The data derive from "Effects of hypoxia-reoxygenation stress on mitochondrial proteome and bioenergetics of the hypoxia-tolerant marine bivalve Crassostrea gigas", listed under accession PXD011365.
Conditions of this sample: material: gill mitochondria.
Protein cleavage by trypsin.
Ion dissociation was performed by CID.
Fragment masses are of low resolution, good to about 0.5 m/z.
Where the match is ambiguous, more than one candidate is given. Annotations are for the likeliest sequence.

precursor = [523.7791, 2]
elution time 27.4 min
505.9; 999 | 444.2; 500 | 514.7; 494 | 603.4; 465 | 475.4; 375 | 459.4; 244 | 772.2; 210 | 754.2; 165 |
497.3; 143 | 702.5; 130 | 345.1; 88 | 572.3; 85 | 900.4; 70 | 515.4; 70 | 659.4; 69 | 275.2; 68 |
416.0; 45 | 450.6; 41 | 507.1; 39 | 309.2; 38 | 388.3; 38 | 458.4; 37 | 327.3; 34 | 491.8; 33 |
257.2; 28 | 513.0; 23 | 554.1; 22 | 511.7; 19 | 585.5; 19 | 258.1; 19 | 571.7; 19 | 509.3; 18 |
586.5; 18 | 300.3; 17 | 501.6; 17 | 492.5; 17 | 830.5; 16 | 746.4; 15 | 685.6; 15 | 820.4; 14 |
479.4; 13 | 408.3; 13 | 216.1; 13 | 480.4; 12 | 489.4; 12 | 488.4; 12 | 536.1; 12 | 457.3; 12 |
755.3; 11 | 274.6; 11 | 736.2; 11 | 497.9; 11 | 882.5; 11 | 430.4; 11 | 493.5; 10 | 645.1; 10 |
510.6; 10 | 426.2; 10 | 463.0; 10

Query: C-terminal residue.
K, that is, lysine.

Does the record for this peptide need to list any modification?
Affirmative: acetylation on the N-terminus.

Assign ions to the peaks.
275.2 [y2 +QK]; 388.3 [y3 +L]; 475.4 [y4 +S]; 603.4 [y5 +Q]; 702.5 [y6 +V]; 416.0 [y7++ +Q]; 459.4 [y8++ +S]; 345.1 [b3 +[Acetyl]-SSQ]; 444.2 [b4 +V]; 572.3 [b5 +Q]; 659.4 [b6 +S]; 900.4 [b8 +LQ]; 257.2 [y2-H2O]; 458.4 [y4-NH3]; 327.3 [b3-H2O]; 514.7 [precursor-H2O++]

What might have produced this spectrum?
1. [Acetyl]-SSQVQSLQK	99%